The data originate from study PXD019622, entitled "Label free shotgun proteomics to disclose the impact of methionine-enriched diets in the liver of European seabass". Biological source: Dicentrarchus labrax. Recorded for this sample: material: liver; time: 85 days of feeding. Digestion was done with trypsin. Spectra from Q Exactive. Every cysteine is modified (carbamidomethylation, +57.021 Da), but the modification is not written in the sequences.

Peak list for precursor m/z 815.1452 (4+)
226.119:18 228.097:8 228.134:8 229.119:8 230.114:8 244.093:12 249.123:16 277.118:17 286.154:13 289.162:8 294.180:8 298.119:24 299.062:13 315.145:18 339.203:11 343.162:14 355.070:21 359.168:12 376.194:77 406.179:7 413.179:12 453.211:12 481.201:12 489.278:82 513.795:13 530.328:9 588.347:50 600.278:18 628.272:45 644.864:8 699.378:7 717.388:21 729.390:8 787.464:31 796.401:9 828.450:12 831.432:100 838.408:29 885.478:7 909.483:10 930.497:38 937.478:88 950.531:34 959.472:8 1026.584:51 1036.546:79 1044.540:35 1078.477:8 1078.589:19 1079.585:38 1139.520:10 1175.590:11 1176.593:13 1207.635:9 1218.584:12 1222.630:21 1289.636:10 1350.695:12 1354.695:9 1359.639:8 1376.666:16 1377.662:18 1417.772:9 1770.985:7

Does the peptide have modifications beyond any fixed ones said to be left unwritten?
No reportable modification.

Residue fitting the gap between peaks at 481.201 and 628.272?
Observed 147.071, residue mass 147.068, matched to phenylalanine (F).

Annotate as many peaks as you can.
289.16 y2 +NR
376.19 y3 +S
489.28 y4 +I
588.35 y5 +V
717.39 y6 +E
831.43 y7 +N
930.50 y8 +V
1044.54 y9 +N
1175.59 y10 +M
1289.64 y11 +N
1376.67 y12 +S
229.12 b2 +LD
481.20 b4 +DH
628.27 b5 +F
838.41 b7 +PL
937.48 b8 +V
1036.55 b9 +V
1222.63 b10 +W
1350.70 b11 +Q
359.17 y3-17
699.38 y6-18
1359.64 y12-17
453.21 a4
600.28 a5
909.48 a8
230.11 internal-QT
244.09 internal-NE
286.15 internal-VW
315.15 internal-WQ
343.16 internal-VNE
1176.59 y10 iso1
1377.66 y12 iso1

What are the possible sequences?
1) LDDHFPLVVWQTGSGTQSNMNVNEVISNR [99%]

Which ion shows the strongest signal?
mz=831.432; ion=y7; description=the last 7 residues (NEVISNR), charge 1+

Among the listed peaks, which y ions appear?
y2, y3, y4, y5, y6, y7, y8, y9, y10, y11 and y12.

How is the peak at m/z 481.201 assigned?
m/z 481.201 corresponds to b4, i.e. the first 4 residues (LDDH), charge 1+.